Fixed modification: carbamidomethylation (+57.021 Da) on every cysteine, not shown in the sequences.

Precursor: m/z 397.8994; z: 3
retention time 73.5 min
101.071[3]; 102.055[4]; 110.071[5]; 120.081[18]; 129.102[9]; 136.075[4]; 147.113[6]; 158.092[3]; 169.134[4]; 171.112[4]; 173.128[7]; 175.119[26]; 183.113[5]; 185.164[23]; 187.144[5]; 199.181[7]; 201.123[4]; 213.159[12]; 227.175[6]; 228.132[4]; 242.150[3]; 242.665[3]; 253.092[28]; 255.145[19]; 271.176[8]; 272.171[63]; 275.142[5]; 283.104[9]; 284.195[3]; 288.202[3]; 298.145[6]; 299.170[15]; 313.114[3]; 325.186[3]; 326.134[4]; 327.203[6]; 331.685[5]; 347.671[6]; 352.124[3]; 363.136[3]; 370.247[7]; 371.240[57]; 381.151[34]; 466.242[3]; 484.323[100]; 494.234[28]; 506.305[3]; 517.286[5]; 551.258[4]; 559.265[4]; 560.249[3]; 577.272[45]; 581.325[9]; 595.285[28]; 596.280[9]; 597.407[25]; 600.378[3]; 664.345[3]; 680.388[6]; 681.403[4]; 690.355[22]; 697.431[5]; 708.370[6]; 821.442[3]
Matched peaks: y1 175.12, y2 272.17, y3 371.24, y4 484.32, y4++ 242.67, y5 597.41, b2 253.09, b3 381.15, b4 494.23, b5 595.29, b5++ 298.15, b6 708.37, b7 821.44, y1-NH3 158.09, y2-NH3 255.15, b3-H2O 363.14, b5-H2O 577.27, b6-H2O 690.36, a4 466.24, IV-CO internal 185.16, II-CO internal 199.18, IV internal 213.16, II internal 227.18, QL internal 242.15, imm(Q) 101.07, imm(H) 110.07
Assignment: DHQLTIIVPR
Confidence: firm, 99%
Mods: none
Precursor error: -0.7 ppm
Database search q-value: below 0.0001
Stretches of unproven order: D1-H2

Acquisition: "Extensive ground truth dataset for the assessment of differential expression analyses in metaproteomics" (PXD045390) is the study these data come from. The peptides result from digestion with trypsin. The mass spectrometer used was Orbitrap Exploris 480, with HCD as the fragmentation method.